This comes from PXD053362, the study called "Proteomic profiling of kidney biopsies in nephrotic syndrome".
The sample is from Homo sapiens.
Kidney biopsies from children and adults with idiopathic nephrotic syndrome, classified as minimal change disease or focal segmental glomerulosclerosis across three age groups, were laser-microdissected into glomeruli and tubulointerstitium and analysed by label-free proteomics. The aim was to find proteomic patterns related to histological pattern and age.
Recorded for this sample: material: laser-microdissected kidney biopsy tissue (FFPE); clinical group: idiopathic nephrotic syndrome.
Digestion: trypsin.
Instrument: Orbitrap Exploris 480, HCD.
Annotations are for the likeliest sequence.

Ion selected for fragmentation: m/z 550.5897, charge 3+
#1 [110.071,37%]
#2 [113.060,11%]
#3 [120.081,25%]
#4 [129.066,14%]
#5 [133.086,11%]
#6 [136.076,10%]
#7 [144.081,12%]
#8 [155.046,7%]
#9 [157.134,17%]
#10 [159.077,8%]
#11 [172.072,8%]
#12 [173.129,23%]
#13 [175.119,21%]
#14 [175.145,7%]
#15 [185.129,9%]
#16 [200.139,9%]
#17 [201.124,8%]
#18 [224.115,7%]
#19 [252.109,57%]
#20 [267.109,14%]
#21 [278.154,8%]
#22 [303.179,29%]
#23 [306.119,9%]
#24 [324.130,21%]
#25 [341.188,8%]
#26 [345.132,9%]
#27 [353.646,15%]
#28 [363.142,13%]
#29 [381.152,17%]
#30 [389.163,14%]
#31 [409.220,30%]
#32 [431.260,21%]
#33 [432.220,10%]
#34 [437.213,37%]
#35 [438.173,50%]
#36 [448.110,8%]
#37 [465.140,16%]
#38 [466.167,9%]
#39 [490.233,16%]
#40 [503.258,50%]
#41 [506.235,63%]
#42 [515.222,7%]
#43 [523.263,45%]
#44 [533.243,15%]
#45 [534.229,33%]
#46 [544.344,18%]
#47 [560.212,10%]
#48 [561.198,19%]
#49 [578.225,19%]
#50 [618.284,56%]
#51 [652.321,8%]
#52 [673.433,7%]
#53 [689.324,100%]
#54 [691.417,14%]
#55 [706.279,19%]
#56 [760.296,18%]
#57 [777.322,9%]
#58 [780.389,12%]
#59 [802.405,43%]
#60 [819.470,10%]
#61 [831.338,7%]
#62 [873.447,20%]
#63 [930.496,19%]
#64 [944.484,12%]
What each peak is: y1 +R 175.119; y2 +Q 303.179; y3 +E 432.220; y4 +A 503.258; y5 +D 618.284; y6 +A 689.324; y7 +I 802.405; y8 +A 873.447; y9 +A 944.484; b4 465.140; b5 +L 578.225; b6 +Q 706.279; b7 +A 777.322; b4-17 448.110; b5-18 560.212; b5-17 561.198; b7-17 760.296; b8-17 831.338
Proposed peptide: QC[Trioxidation]ANLQAAIADAEQR
Confidence in the match: 0.85
Alternative assignments: another sequence or form [0.15]
Modified residues: trioxidation on C2
Formula: C64H108N22O27S
Calculated monoisotopic mass: 1648.7475 Da
Precursor mass error: -0.1 ppm
Bonds covered: 11 of 14